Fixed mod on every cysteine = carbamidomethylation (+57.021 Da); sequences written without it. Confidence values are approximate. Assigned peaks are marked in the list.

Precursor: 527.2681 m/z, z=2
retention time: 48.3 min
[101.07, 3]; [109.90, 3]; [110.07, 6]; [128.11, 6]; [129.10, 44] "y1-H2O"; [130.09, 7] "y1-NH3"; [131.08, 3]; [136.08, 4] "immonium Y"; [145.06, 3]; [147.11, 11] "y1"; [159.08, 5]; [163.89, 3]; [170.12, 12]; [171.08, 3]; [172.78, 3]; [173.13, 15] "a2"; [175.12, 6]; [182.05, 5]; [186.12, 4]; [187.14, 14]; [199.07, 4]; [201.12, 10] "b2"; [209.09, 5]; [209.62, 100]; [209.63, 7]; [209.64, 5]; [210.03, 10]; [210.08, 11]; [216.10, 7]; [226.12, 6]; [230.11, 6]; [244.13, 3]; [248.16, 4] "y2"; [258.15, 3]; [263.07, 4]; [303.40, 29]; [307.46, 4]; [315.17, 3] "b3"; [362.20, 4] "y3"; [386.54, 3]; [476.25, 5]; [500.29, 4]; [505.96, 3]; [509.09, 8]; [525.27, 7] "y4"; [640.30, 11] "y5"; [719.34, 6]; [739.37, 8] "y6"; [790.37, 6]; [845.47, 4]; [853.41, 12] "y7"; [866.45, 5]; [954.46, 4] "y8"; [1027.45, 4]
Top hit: VTNVDYNTK
Reliability: almost certain
Calculated mass: 1052.5138 Da
Explained intensity: 30%
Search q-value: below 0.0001
Protein: Bent, isoform F (bt, D1YSG0)
Protein positions: 5028-5036
Neutral mass: 1052.522 Da
Order taken from the database: none

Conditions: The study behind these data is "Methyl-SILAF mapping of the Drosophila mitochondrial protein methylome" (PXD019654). The material is from Drosophila melanogaster. Enzyme: trypsin. Acquired with HCD fragmentation.